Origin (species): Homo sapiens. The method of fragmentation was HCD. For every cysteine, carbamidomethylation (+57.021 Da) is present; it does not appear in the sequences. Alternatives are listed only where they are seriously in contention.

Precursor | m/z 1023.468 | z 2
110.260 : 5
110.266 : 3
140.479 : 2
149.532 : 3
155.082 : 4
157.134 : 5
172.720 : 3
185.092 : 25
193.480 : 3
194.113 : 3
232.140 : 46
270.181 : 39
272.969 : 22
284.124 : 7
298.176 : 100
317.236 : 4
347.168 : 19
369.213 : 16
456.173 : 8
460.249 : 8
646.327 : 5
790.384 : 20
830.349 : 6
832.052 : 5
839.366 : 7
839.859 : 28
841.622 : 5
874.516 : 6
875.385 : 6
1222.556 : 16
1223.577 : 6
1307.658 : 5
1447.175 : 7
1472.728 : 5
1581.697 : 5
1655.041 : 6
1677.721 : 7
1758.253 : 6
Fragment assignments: 155.08 -> int PG; 185.09 -> b2; 232.14 -> y2; 270.18 -> a3; 284.12 -> int PGE; 298.18 -> b3; 347.17 -> y3; 369.21 -> b4; 456.17 -> int PGEGD; 460.25 -> y4; 646.33 -> y5; 790.38 -> y7; 839.37 -> y18++; 1222.56 -> y13; 1677.72 -> y18
Candidate sequences:
  [+42.0106]-AAIAPGEGDGGGGGFGSWLDGR 90%
Matched intensity: 68%; Source protein: Coiled-coil domain-containing protein 43 (CCDC43, Q96MW1); Position in protein: 8-29; Taxon: Homo sapiens